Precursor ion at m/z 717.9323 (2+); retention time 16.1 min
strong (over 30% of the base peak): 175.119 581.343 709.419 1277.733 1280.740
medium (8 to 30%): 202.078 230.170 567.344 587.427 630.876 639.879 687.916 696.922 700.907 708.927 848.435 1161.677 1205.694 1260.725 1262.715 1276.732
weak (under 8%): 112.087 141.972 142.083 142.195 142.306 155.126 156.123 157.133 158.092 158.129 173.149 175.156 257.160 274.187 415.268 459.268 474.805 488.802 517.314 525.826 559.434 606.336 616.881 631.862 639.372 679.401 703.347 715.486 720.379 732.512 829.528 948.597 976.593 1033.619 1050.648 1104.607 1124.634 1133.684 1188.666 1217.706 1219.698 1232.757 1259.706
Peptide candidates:
1) (tmt)-K(tmt)QNFGQVR 99%
Modifications: a TMT 6/10/11-plex tag on the N-terminus and a TMT 6/10/11-plex tag on K1
Elemental formula: C58[13C]8H109N17[15N]2O16
Error: -0.6 ppm
Explained intensity: 47%
Bond coverage: 7 of 7
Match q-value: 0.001
Ions assigned: Imm-R-NH3 at 112.09, y1-NH3 at 158.09, y1 at 175.12, tag ion at 230.17, y2-NH3 at 257.16, y2 at 274.19, y4 at 459.27, b4^2 at 488.80, b5^2 at 517.31, a1 at 559.43, b6^2 at 581.34, b1 at 587.43, y5 at 606.34, b7^2 at 630.88, y6-NH3 at 703.35, precursor-H2O^2 at 708.93, precursor-NH3^2 at 709.42, b2 at 715.49, y6 at 720.38, b3 at 829.53, y7 at 848.44, a4 at 948.60, b4 at 976.59, b5 at 1033.62, a6 at 1133.68, b6 at 1161.68

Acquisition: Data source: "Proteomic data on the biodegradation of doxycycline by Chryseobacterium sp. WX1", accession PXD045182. Species of origin: Chryseobacterium sp. P567. Recorded for this sample: strain: WX1; material: cells; time: 24 h; medium: doxycycline degradation medium. Cleaved with trypsin. Fragmentation: HCD; instrument: Orbitrap Exploris 480.